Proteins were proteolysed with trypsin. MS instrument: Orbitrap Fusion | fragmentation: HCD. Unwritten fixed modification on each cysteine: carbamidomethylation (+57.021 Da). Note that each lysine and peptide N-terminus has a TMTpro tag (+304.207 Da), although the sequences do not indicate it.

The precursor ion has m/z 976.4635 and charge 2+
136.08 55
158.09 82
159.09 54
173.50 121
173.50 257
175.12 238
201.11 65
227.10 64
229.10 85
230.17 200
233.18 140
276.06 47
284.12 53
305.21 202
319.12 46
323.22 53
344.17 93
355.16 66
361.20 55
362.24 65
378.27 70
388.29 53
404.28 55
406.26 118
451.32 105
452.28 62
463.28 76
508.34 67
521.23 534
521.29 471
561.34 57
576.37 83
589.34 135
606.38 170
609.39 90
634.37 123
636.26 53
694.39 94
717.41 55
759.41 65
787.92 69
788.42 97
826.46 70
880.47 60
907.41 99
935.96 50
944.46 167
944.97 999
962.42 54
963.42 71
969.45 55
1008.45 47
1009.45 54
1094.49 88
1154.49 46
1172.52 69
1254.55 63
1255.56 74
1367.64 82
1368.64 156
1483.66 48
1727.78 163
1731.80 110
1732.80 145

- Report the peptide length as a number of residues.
  The peptide is 13 residues long.

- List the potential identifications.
  1) TDIM[+15.9949]YTGTLDCWR [almost certain, 99%]

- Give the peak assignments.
  521.23 y_3; 521.29 b_2; 175.12 y_1; 305.21 whole tag; 606.38 a_3; 944.46 b_5; 634.37 b_3; 406.26 b_1; 907.41 y_7; 344.17 y_2-NH3; 1367.64 y_11-CH4SO; 158.09 y_1-NH3; 1255.56 y_10-CH4SO isotope; 378.27 a_1; 1254.55 y_10-CH4SO; 880.47 b_5-CH4SO; 136.08 Imm-Y; 717.41 b_4-CH4SO; 361.20 y_2; 1009.45 y_8 isotope; 159.09 Imm-W; 636.26 y_4; 1008.45 y_8; 1154.49 y_9-NH3

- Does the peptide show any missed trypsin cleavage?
  No.

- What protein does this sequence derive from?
  ADP/ATP translocase 2 (Slc25a5, Q09073), residues 247 to 259 (shared; other genes: 1).

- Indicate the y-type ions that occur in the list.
  y1, y2, y3, y4, y7 and y8.

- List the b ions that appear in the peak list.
  b1, b2, b3 and b5.